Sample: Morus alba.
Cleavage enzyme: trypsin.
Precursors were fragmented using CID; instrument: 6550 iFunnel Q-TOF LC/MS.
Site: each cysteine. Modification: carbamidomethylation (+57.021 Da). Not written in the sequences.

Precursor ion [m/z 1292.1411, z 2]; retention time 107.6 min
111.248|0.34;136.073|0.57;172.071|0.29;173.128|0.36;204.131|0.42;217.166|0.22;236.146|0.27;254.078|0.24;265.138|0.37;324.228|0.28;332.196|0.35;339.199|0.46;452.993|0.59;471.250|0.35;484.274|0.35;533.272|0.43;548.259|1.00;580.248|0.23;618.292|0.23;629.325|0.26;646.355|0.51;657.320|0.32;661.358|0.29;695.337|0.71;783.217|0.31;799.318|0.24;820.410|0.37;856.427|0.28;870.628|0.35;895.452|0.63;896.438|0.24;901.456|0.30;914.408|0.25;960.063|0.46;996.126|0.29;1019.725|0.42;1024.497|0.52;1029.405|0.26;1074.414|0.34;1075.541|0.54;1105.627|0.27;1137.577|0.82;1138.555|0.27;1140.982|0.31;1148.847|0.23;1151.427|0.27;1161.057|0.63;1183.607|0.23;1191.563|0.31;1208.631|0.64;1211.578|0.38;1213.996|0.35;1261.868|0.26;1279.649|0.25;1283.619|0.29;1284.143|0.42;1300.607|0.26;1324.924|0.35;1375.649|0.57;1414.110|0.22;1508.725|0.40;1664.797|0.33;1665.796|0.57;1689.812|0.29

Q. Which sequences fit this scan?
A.
#1 VYVGNLSWGVDNAALESLFSEQGK, probability 0.99

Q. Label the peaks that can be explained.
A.
136.07: immonium Y
172.07: int GN
204.13: y2
332.20: y3
533.27: b5
548.26: y5
629.33: b6-NH3
646.36: b6
695.34: y6
895.45: y8
901.46: b8-H2O
1024.50: y9
1075.54: b10
1137.58: y10
1161.06: y22++
1208.63: y11
1279.65: y12
1283.62: p-NH3++
1375.65: b13
1508.73: y14
1664.80: y16
1665.80: y16 isotope